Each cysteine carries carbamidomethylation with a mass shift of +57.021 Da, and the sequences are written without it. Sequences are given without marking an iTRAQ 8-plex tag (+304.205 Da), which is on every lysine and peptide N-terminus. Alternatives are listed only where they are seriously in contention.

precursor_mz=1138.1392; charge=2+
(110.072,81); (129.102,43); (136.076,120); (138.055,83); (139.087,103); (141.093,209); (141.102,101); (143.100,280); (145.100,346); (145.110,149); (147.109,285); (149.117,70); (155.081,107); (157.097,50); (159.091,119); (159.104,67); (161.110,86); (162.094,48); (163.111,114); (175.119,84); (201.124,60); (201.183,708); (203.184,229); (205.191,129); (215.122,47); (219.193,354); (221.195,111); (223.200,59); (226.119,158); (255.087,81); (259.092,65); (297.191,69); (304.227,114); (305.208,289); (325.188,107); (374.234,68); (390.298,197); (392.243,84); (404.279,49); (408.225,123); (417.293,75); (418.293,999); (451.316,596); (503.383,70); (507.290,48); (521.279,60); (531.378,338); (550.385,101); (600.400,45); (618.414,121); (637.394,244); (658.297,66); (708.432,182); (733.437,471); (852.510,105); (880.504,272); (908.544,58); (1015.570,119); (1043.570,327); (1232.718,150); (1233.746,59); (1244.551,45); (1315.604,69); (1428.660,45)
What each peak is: 451.32 y1 +K | 550.39 y2 +V | 392.24 b1 +S | 521.28 b2 +E | 1244.55 b9 | 1315.60 b10 +A | 1428.66 b11 +L | 305.21 intact tag
Proposed sequence: SETSGSFEDALLAIVK
P(correct): 0.90
Elemental formula: C87[13C]14H167N23[15N]2O33 | Calculated mass: 2274.2569 Da | Explained intensity: 12% | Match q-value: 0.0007 | Protein match: Annexin A4 (ANXA4, P09525) | Protein's organism: Homo sapiens | Neutral mass: 2274.264 Da | Order taken from the database: T3-D9, L12-I14

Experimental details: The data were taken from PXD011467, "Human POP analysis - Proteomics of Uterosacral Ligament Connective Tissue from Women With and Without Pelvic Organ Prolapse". Organism: Homo sapiens. Tissue ground in liquid nitrogen, extracted in SDS/DTT/Tris buffer at 95 °C with sonication, tryptic digestion, iTRAQ labelling, LC-MS/MS on a Q Exactive. Recorded for this sample: material: uterosacral ligament connective tissue. Digest: trypsin. The spectra were recorded on Q Exactive.